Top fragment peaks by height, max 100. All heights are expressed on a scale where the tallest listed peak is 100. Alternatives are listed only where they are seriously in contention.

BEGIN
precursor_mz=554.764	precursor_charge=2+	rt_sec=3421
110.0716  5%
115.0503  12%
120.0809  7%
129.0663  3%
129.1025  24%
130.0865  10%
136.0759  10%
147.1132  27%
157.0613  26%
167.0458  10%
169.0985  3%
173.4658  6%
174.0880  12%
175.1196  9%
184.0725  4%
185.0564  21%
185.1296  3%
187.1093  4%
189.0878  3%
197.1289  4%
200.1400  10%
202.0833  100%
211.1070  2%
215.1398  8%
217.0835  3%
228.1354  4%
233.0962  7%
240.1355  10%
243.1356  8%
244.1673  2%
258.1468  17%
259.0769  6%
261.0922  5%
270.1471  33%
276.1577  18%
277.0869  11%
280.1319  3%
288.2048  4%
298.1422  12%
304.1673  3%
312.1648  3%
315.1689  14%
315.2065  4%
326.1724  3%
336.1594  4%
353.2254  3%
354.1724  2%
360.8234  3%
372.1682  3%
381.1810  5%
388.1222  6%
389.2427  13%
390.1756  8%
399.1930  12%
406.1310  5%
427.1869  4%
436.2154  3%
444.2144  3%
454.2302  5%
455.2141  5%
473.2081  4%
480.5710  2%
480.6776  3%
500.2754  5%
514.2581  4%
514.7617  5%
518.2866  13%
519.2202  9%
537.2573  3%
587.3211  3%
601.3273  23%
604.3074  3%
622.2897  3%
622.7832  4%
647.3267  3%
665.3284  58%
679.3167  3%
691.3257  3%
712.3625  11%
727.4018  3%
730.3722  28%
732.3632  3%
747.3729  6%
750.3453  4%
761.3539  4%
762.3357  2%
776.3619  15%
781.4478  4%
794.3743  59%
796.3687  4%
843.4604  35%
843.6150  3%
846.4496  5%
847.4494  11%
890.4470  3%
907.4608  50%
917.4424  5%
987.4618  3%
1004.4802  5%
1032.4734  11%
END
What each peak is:
* 202.0833 = b2
* 794.3743 = y6
* 665.3284 = y5
* 907.4608 = y7
* 730.3722 = y6-CH4SO
* 147.1132 = y1
* 129.1025 = y1-H2O
* 601.3273 = y5-CH4SO
* 185.0564 = b2-NH3
* 276.1577 = y2
* 258.1468 = y2-H2O
* 776.3619 = y6-H2O
* 315.1689 = b3
* 389.2427 = y3
* 518.2866 = y4
* 174.0880 = a2
* 298.1422 = b3-NH3
* 277.0869 = internal EM[+15.9949]
* 130.0865 = y1-NH3
* 200.1400 = internal NL-CO
* 519.2202 = internal LEM[+15.9949]E
* 390.1756 = internal LEM[+15.9949]
* 215.1398 = internal LE-CO
* 243.1356 = internal LE
* 388.1222 = internal EM[+15.9949]E-H2O
* 259.0769 = internal EM[+15.9949]-H2O
* 454.2302 = y7^2
* 1004.4802 = y8-NH3
* 500.2754 = y4-H2O
* 406.1310 = internal EM[+15.9949]E
* 427.1869 = b4-NH3
* 184.0725 = b2-H2O
* 228.1354 = internal NL
* 444.2144 = b4
Putative IDs:
1) SNLEM[+15.9949]EIEK | near certain, 99%
PTMs: oxidation on M5 | Formula: C45H77N11O19S | Monoisotopic mass: 1107.5118 Da | Intensity explained: 62%

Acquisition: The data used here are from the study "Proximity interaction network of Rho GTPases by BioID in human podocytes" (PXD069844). The sample material stems from Homo sapiens. Sample conditions: material: immortalized podocytes, streptavidin pulldown; treatment: BioID bait Rac1; genotype: nucleotide-free mutant. Digested with trypsin. Source instrument: Orbitrap Fusion.